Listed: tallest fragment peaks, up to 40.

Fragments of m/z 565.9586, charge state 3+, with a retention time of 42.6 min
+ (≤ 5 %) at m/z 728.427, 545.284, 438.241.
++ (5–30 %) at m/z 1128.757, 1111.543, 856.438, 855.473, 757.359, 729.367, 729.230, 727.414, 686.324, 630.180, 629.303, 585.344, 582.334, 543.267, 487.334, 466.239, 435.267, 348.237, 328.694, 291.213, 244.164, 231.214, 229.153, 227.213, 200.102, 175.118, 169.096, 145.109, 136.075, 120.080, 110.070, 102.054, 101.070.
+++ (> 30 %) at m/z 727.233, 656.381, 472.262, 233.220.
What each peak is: 291.213 (y1+ +K[+144.1021]), 348.237 (y2+ +G), 435.267 (y3+ +S), 582.334 (y4+ +F), 466.239 (b3+ +[+144.1021]-SAY), 629.303 (b4+ +Y), 686.324 (b5+ +G), 757.359 (b6+ +A), 856.438 (b7+ +V), 438.241 (a3+), 729.367 (a6+), 102.054 (imm(E)), 120.080 (imm(F)), 136.075 (imm(Y)), 145.109 (intact tag)
Best hit: [+144.1021]-SAYYGAVEEFSGK[+144.1021] [very likely]
Modified residues: an iTRAQ 4-plex tag on the N-terminus and an iTRAQ 4-plex tag on K13
Formula: C72[13C]6H114N16[15N]2O24
Explained intensity: 29%
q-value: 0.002

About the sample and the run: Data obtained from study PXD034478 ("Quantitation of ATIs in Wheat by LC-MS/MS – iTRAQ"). Organisms in this study: Triticum aestivum and Triticum turgidum subsp. durum. Experimental condition: material: wholemeal flour (grain); extract: total extractable protein (50% 1-propanol, Tris-HCl, DTT), tryptic peptides; itraq mix: control cultivar (114, 116) and ATI-silenced line (115, 117). The proteins were cleaved with trypsin. MS used: Q Exactive HF.